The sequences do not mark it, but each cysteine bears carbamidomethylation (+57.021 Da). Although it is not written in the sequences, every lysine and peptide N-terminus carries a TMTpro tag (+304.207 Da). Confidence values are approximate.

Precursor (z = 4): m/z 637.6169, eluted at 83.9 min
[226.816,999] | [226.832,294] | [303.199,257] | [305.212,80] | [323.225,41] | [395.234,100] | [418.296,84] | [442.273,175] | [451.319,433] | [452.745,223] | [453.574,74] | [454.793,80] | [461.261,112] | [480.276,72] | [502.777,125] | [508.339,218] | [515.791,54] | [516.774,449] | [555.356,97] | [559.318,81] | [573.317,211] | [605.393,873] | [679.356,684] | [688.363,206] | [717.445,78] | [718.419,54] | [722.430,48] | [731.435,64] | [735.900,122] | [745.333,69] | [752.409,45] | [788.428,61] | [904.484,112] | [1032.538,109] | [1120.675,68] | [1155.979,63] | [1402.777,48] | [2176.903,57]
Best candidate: HIYADQIETLLNQVPGK [99%]
Mods: only the fixed ones; Molecular formula: C103[13C]14H189N25[15N]4O33; Calculated monoisotopic mass: 2546.4354 Da; Bonds covered: 11 of 16; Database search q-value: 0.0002; Protein: Alpha/beta hydrolase (Bd0393, Q6MQR7)
Matched peaks: y1 (451.319) | y2 (508.339) | y3 (605.393) | y3^2 (303.199) | b1 (442.273) | b2 (555.356) | b3 (718.419) | b4^2 (395.234) | b5 (904.484) | b5^2 (452.745) | b6 (1032.538) | b6^2 (516.774) | b7^2 (573.317) | b9^2 (688.363) | b9-H2O^2 (679.356) | b10-H2O^2 (735.900) | whole tag (305.212)

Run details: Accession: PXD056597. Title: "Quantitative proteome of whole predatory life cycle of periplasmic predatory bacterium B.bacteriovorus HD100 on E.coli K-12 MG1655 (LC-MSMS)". Species: Bdellovibrio bacteriovorus HD100. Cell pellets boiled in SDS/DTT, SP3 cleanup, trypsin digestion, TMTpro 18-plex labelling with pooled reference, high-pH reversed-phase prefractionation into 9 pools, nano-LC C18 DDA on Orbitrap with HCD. Sample details: strain: HD100 and K-12 MG1655; material: cell pellet; genotype: wild type; medium: Ca/HEPES buffer. Protease for the digest: trypsin. Data were collected on Orbitrap Fusion Lumos.